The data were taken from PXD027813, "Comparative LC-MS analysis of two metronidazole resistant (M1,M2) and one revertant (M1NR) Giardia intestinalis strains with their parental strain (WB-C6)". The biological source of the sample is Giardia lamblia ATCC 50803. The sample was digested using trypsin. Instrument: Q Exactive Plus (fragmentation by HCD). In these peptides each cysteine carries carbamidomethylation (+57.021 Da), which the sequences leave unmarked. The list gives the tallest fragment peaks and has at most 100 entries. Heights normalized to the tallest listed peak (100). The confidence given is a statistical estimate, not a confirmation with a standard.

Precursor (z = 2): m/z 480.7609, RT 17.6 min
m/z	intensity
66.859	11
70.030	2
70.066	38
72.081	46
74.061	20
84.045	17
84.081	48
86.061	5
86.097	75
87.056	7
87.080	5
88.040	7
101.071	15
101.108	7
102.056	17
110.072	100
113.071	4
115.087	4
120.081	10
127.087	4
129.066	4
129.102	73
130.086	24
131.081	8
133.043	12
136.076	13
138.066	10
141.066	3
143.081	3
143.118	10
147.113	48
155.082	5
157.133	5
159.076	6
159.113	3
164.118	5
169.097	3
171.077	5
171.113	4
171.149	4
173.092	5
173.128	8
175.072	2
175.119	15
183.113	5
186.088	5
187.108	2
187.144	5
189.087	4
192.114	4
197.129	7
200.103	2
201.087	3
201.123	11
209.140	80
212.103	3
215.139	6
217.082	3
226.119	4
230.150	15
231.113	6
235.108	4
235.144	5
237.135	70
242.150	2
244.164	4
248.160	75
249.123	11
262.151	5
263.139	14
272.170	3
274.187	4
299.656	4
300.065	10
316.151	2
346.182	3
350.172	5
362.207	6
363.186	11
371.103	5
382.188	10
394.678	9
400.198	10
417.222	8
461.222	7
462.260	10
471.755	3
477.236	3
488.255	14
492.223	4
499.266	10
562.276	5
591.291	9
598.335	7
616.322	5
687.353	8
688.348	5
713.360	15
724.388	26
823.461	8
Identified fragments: 147.113 y1, 248.160 y2, 363.186 y3, 462.260 y4, 724.388 y6, 823.461 y7, 237.135 b2, 400.198 b3, 499.266 b4, 598.335 b5, 713.360 b6, 129.102 y1-18, 130.086 y1-17, 230.150 y2-18, 382.188 b3-18, 209.140 a2, 471.755 parent-18(2+), 189.087 int(DT-28), 217.082 int(DT), 235.144 int(VY-28), 263.139 int(VY), 316.151 int(VDT), 362.207 int(VYV), 477.236 int(YVVD), 72.081 imm. V, 74.061 imm. T, 84.081 imm. K-17, 88.040 imm. D, 101.108 imm. K, 110.072 imm. H, 136.076 imm. Y
Top hit: HVYVVDTK - 99%
Monoisotopic mass: 959.5076 Da; Error: -0.4 ppm; Intensity explained: 59%; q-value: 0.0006; Protein's organism: Giardia intestinalis; Residues the ladder does not order: none